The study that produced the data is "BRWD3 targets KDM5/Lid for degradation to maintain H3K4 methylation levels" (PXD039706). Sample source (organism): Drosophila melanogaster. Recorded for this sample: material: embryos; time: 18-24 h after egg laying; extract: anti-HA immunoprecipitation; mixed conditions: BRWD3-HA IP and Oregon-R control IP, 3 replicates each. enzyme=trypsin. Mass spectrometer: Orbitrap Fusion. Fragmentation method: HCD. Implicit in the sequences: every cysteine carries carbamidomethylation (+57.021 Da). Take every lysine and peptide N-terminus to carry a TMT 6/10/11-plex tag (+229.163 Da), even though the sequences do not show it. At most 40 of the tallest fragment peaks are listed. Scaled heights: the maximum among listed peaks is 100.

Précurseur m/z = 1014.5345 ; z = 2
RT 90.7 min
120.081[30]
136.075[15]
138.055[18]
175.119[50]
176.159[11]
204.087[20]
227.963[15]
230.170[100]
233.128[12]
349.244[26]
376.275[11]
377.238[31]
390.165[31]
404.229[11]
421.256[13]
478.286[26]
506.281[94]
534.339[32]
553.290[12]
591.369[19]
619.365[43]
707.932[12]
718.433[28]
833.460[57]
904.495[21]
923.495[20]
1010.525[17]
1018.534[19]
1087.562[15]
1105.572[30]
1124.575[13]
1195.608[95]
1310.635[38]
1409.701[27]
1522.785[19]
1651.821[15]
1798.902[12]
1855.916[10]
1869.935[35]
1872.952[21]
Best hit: FEIVDANSPYEIFVR 99%
Calculated mass: 2027.0567 Da | Precursor error: -1.1 ppm | Cleavages seen: 11 of 14 | From protein: Morpheyus, isoform A (mey, Q9V9X1) | Residues: 553-567 | Observed mass: 2027.054 Da | Order not fixed by the main ion series: P9-E11, F13-V14
Fragment matches:
120.081 → imm(F)
136.075 → imm(Y)
175.119 → y1
230.170 → cleaved tag
349.244 → a1
377.238 → b1
390.165 → int. PYE
404.229 → y3-NH3
421.256 → y3
478.286 → a2
506.281 → b2
534.339 → y4
591.369 → a3
619.365 → b3
718.433 → b4
833.460 → b5
904.495 → b6
923.495 → y7
1010.525 → y8
1018.534 → b7
1087.562 → b8-H2O
1105.572 → b8
1124.575 → y9
1195.608 → y10
1310.635 → y11
1409.701 → y12
1522.785 → y13
1651.821 → y14